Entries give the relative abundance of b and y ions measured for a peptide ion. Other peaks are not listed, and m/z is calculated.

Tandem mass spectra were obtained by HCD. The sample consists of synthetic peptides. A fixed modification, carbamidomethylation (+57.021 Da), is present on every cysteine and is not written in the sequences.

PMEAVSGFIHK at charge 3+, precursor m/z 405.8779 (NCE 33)
147.113 324 y1
229.101 374 b2
284.172 692 y2
301.176 72 y5(2+)
358.143 612 b3
397.256 196 y3
429.180 999 b4
528.249 103 b5
544.324 132 y4
601.346 306 y5
688.378 439 y6
787.446 74 y7

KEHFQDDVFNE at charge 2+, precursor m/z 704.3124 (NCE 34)
148.060 999 y1
258.145 154 b2
262.103 472 y2
393.182 94 b6(2+)
395.204 264 b3
409.172 94 y3
450.696 775 b7(2+)
500.230 330 b8(2+)
542.272 205 b4
670.331 99 b5
785.358 164 b6
900.385 616 b7
999.453 545 b8
1146.521 155 b9

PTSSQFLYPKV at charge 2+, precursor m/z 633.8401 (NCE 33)
118.086 107 y1
199.108 180 b2
246.181 370 y2
286.140 363 b3
343.234 999 y3
501.230 186 b5
506.297 232 y4
648.299 151 b6
761.383 138 b7
981.540 285 y8
1068.572 228 y9
1169.620 213 y10

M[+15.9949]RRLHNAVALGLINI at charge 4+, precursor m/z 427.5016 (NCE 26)
132.102 134 y1
246.145 96 y2
275.482 24 b6(3+)
299.161 64 b7(3+)
355.698 16 b5(2+)
355.863 19 b9(3+)
359.229 14 y3
393.557 11 b10(3+)
412.565 37 b11(3+)
412.719 37 b6(2+)
448.238 247 b7(2+)
497.772 142 b8(2+)
533.290 368 b9(2+)
589.832 40 b10(2+)
618.343 999 b11(2+)
674.885 733 b12(2+)
731.427 90 b13(2+)

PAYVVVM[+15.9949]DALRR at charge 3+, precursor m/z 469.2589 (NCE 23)
169.097 373 b2
175.119 21 y1
222.656 2 y3(2+)
258.174 69 y4(2+)
315.688 5 y5(2+)
332.160 118 b3
389.205 16 y6(2+)
431.229 48 b4
438.740 79 y7(2+)
444.304 3 y3
488.274 268 y8(2+)
515.341 13 y4
530.297 25 b5
537.808 317 y9(2+)
616.329 7 b11(2+)
619.340 999 y10(2+)
629.366 7 b6
630.368 4 y5
654.858 539 y11(2+)
891.428 5 b8

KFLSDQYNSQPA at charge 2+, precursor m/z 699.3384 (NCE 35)
187.108 999 y2
276.171 17 b2
389.255 43 b3
476.287 19 b4
542.259 22 b9(2+)
591.314 56 b5
719.372 80 b6
882.436 71 b7
996.479 42 b8
1083.510 22 b9
1211.569 33 b10

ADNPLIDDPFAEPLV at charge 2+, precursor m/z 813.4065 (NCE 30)
118.086 16 y1
187.071 25 b2
231.170 200 y2
301.114 135 b3
328.223 999 y3
398.167 152 b4
457.266 78 y4
511.251 200 b5
528.303 85 y5
624.335 189 b6
739.362 48 b7
772.424 89 y7
854.389 82 b8
887.451 16 y8
951.442 26 b9
1098.510 36 b10
1169.547 54 b11
1298.590 94 b12

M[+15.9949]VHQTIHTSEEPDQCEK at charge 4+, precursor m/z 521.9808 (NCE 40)
147.113 747 y1
247.111 173 b2
276.155 245 y2
384.170 471 b3
388.666 984 y6(2+)
432.213 601 b7(2+)
436.186 999 y3
482.737 432 b8(2+)
512.229 236 b4
526.253 347 b9(2+)
564.245 571 y4
590.774 778 b10(2+)
613.276 264 b5
655.296 477 b11(2+)
679.272 934 y5
680.278 279 y11(2+)
726.360 480 b6
776.324 686 y6

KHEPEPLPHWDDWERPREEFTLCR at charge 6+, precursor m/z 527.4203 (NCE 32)
175.119 223 y1
198.106 52 b3(2+)
224.620 16 y3(2+)
246.632 25 b4(2+)
266.161 78 b2
311.153 98 b5(2+)
335.150 63 y2
359.680 77 b6(2+)
395.204 103 b3
416.222 67 b7(2+)
448.234 63 y3
455.235 70 y10(3+)
464.748 23 b8(2+)
492.257 42 b4
533.277 19 b9(2+)
549.281 61 y4
560.275 462 y12(3+)
598.618 169 y13(3+)
604.298 122 y9(2+)
621.299 44 b5
636.960 168 y14(3+)
682.349 61 y10(2+)
696.350 46 y5
698.987 727 y15(3+)
744.673 301 y16(3+)
777.024 999 y17(3+)
814.718 42 y18(3+)
839.910 49 y12(2+)
897.423 42 y13(2+)
1047.976 22 y15(2+)

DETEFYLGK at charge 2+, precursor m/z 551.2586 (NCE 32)
147.113 143 y1
204.134 865 y2
240.644 3 y4(2+)
245.077 999 b2
314.179 6 y5(2+)
317.218 701 y3
346.124 131 b3
378.700 4 y6(2+)
429.224 24 y7(2+)
475.167 34 b4
480.282 454 y4
622.235 16 b5
627.350 616 y5
756.393 340 y6
785.299 5 b6
857.440 680 y7
986.483 5 y8

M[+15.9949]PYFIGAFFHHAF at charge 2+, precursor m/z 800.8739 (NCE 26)
245.095 200 b2
374.182 341 y3
408.159 314 b3
511.241 134 y4
523.764 81 y9(2+)
555.227 359 b4
597.298 52 y10(2+)
614.286 108 b10(2+)
658.310 156 y5
668.311 266 b5
678.830 270 y11(2+)
682.816 539 b11(2+)
718.334 507 b12(2+)
725.333 55 b6
727.356 150 y12(2+)
796.370 66 b7
805.378 188 y6
876.415 88 y7
933.437 999 y8
1046.521 592 y9
1090.507 40 b9
1193.589 477 y10
1227.566 182 b10
1356.652 259 y11
1453.705 67 y12

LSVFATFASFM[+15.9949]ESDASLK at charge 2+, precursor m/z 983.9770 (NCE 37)
147.113 666 y1
201.123 701 b2
260.197 322 y2
300.192 307 b3
347.229 483 y3
418.266 927 y4
533.293 547 y5
620.325 999 y6
749.368 572 y7
896.403 281 y8
1043.471 123 y9
1130.503 464 y10
1201.541 539 y11
1348.609 167 y12
1449.657 153 y13

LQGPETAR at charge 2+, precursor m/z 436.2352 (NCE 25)
175.119 12 y1
242.150 309 b2
246.156 16 y2
287.153 26 y5(2+)
299.171 43 b3
315.664 19 y6(2+)
347.204 37 y3
379.693 82 y7(2+)
476.246 9 y4
525.267 1 b5
573.299 96 y5
626.314 1 b6
630.321 999 y6
697.352 1 b7
758.379 42 y7